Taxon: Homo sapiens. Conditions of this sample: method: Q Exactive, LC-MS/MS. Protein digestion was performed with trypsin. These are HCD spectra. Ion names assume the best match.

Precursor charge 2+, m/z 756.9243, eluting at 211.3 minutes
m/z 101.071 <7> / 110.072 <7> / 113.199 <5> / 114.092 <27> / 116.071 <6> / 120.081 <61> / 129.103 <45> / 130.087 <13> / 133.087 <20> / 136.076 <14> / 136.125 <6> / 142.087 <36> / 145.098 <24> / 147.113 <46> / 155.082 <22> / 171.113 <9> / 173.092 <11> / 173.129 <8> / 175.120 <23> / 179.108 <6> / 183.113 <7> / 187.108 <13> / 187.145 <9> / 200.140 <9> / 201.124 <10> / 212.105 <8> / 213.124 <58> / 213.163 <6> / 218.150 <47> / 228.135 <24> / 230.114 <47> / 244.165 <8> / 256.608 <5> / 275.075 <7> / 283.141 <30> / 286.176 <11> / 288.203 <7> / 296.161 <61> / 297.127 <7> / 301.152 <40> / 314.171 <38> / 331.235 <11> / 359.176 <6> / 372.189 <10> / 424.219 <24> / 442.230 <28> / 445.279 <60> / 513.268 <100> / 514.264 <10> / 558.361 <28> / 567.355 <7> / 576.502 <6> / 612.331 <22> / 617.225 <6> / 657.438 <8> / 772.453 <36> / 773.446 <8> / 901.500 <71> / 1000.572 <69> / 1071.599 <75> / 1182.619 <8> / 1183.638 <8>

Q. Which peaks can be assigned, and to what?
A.
* 101.071 = Imm-Q
* 114.092 = a1
* 129.103 = y1-H2O
* 130.087 = y1-NH3
* 142.087 = b1
* 145.098 = int AT-CO
* 147.113 = y1
* 155.082 = int AT-H2O
* 171.113 = int AV
* 173.092 = int AT
* 200.140 = y2-H2O
* 201.124 = y2-NH3
* 212.105 = int TQ-H2O
* 213.124 = b2
* 218.150 = y2
* 228.135 = int LN
* 230.114 = int TQ
* 283.141 = int ATQ-H2O
* 286.176 = a3
* 296.161 = b3-H2O
* 301.152 = int ATQ
* 314.171 = b3
* 331.235 = y3
* 372.189 = int ATQA
* 424.219 = b4-H2O
* 442.230 = b4
* 445.279 = y4
* 513.268 = b5
* 558.361 = y5
* 612.331 = b6
* 657.438 = y6
* 772.453 = y7
* 901.500 = y8
* 1000.572 = y9
* 1071.599 = y10

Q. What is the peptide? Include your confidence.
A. [+42.0106]-VATQAVEDVLNIAK [fairly high, 90%]

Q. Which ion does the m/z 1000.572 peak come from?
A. m/z 1000.572, ion y9, the last 9 residues (VEDVLNIAK), charge 1+.

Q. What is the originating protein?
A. NAD kinase 2, mitochondrial (NADK2, Q4G0N4), residues 326 to 339.